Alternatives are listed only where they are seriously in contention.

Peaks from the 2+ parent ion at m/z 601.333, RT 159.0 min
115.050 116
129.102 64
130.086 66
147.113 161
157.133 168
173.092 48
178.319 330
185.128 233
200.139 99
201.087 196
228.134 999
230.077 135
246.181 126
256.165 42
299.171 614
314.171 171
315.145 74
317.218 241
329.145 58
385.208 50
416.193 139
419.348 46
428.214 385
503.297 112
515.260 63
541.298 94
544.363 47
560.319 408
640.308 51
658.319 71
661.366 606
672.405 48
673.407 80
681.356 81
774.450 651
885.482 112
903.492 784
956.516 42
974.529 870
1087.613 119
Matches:
1) [+43.0058]-ALAELTGWAVK (very likely)
PTMs: carbamylation on the N-terminus; Residues whose order the peaks leave open: none
Fragment matches:
b1: 115.05
y1-H2O: 129.10
y1-NH3: 130.09
y1: 147.11
int(LA-CO): 157.13
int(AE-CO): 173.09
int(LA): 185.13
a2: 200.14
int(AE): 201.09
b2: 228.13
y2: 246.18
b3: 299.17
int(LAE): 314.17
int(GWA): 315.15
y3: 317.22
int(TGWA): 416.19
b4: 428.21
y4: 503.30
b5: 541.30
y5: 560.32
y6: 661.37
b7-H2O: 681.36
y7: 774.45
y8-H2O: 885.48
y8: 903.49
y9-H2O: 956.52
y9: 974.53
y10: 1087.61

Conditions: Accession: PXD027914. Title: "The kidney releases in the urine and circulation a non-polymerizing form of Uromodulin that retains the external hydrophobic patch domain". Sample conditions: organism: Homo sapiens; method: Orbitrap Fusion Lumos, trypsin digest, EThcD. Digestion enzyme: trypsin. Fragmentation | HCD.